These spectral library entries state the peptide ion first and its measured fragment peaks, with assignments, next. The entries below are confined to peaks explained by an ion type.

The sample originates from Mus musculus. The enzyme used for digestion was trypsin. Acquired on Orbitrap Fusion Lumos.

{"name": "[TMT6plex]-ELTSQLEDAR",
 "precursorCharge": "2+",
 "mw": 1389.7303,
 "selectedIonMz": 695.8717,
 "peak_mz": [112.087,158.092,175.119,215.139,229.129,230.170,246.156,331.217,344.156,359.212,361.183,444.301,472.296,555.335,573.344,660.375,686.866,760.437,788.433,818.398,901.518,919.446,1030.561,1032.532,1145.588],
 "rel_int": [4,8,23,3,10,41,100,10,3,31,9,4,14,4,15,10,6,4,21,7,7,8,4,13,29],
 "label": ["immonium R-NH3","y1-NH3","y1","internal LT","y2-NH3","whole tag","y2","a1","y3-NH3","b1","y3","a2","b2","b3-H2O","b3","b4","precursor-H2O++","a5","b5","y7","b6","y8","b7","y9","b8"]}
Est. probability: 0.99

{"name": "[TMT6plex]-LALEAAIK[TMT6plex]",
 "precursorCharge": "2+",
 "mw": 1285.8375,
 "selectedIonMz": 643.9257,
 "peak_mz": [230.170,315.258,343.253,376.275,386.296,414.290,489.359,499.381,527.374,560.395,628.422,631.433,656.417,727.455,760.476,798.491,873.558,911.577,944.597],
 "rel_int": [100,16,48,57,7,46,25,6,27,17,9,29,29,30,21,36,20,16,27],
 "label": ["whole tag","a1","b1","y1","a2","b2","y2","a3","b3","y3","a4","y4","b4","b5","y5","b6","y6","b7","y7"]}
Est. probability: 0.99